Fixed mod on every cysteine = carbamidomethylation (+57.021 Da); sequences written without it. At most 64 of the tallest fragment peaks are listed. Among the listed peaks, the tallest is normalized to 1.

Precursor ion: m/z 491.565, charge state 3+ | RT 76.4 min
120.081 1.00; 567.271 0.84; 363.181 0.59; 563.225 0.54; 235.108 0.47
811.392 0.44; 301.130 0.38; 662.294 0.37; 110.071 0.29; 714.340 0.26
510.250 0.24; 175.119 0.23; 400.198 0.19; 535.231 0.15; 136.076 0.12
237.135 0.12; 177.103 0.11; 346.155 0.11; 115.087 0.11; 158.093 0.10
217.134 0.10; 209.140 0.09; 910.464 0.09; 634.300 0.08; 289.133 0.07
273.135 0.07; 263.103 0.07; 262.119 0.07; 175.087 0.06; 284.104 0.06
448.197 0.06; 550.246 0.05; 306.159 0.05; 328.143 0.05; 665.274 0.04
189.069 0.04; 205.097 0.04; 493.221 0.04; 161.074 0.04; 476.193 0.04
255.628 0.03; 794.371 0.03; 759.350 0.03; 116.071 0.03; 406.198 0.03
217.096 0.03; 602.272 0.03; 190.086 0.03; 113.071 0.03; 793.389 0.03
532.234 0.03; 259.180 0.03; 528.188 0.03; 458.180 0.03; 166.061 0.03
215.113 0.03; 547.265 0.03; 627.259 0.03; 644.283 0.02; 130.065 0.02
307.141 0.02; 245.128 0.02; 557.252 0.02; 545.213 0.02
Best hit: N(deam)FYHVPFGFGMR (99%)
Mods: deamidation on N1 | Bond coverage: 9 of 11
Peaks accounted for: 110.071 imm. H | 120.081 imm. F | 136.076 imm. Y | 158.093 y1-NH3 | 161.074 int. GM-CO | 175.119 y1 | 177.103 int. FG-CO | 189.069 int. GM | 205.097 int. FG | 209.140 int. HV-CO | 217.134 int. PF-CO | 235.108 a2 | 237.135 int. HV | 245.128 int. PF | 255.628 y4++ | 262.119 int. GFG | 263.103 b2 | 273.135 int. YH-CO | 289.133 y2-NH3 | 301.130 int. YH | 306.159 y2 | 346.155 y3-NH3 | 363.181 y3 | 400.198 int. YHV | 406.198 y7++ | 448.197 int. FYH | 493.221 y4-NH3 | 510.250 y4 | 535.231 a4 | 545.213 b4-H2O | 547.265 int. FYHV | 550.246 y5-NH3 | 563.225 b4 | 567.271 y5 | 634.300 a5 | 644.283 b5-H2O | 662.294 b5 | 714.340 y6 | 759.350 b6 | 794.371 y7-NH3 | 811.392 y7 | 910.464 y8

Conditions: organism=Homo sapiens. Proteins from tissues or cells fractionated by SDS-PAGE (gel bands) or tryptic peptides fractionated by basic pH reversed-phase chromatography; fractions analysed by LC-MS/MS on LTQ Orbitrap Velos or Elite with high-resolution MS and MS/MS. Recorded for this sample: clinical group: histologically normal; time: adult; material: adrenal gland; extract: SDS-PAGE gel protein fractionation; method: gel fractionation, LTQ Orbitrap Elite; fraction: 14. Digestion enzyme: trypsin. Fragmentation used: HCD.